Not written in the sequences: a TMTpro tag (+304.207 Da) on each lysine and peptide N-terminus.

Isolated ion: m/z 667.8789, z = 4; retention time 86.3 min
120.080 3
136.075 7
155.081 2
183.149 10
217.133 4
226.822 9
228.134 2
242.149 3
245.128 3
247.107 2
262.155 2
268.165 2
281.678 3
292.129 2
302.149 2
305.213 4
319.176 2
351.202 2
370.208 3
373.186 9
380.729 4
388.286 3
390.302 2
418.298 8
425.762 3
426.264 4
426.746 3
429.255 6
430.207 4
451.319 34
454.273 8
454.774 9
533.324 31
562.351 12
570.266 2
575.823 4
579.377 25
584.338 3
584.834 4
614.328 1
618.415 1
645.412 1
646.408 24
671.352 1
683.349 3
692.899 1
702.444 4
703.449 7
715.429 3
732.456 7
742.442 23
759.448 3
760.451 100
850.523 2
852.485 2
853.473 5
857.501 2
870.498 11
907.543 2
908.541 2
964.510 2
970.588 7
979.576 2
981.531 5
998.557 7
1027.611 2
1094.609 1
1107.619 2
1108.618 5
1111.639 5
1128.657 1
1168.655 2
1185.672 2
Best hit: LDLNPIGTGPFQLQQYQK 99%
PTMs: only the fixed ones
Formula: C110[13C]14H196N26[15N]4O34
Precursor mass error: -0.6 ppm
Explained intensity: 76%
Bonds covered: 15 of 17
Neutral mass: 2667.486 Da
Residues whose order the peaks leave open: P10-Q12
Matched peaks: 760.451 is b_4 | 451.319 is y_1 | 533.324 is b_2 | 579.377 is y_2 | 646.408 is b_3 | 742.442 is y_3 | 562.351 is y_2-NH3 | 870.498 is y_4 | 373.186 is internal PFQ | 418.298 is b_1 | 970.588 is b_6 | 998.557 is y_5 | 136.075 is imm Y | 732.456 is a_4 | 853.473 is y_4-NH3 | 1111.639 is y_6 | 981.531 is y_5-NH3 | 430.207 is internal GPFQ | 217.133 is internal PF-CO | 305.213 is tag ion | 242.149 is internal QL | 120.080 is imm F | 281.678 is y_2-NH3++ | 245.128 is internal PF | 370.208 is internal QLQ | 268.165 is internal PIG | 228.134 is internal LN | 1168.655 is b_9-NH3 | 155.081 is internal GP | 302.149 is internal GPF | 292.129 is internal QY | 857.501 is b_5 | 852.485 is y_4-H2O | 1185.672 is b_9 | 390.302 is a_1 | 1027.611 is b_7 | 614.328 is internal PFQLQ | 618.415 is a_3 | 1094.609 is y_6-NH3 | 1128.657 is b_8

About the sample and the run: Digestion was done with trypsin. Measured on Orbitrap Fusion Lumos.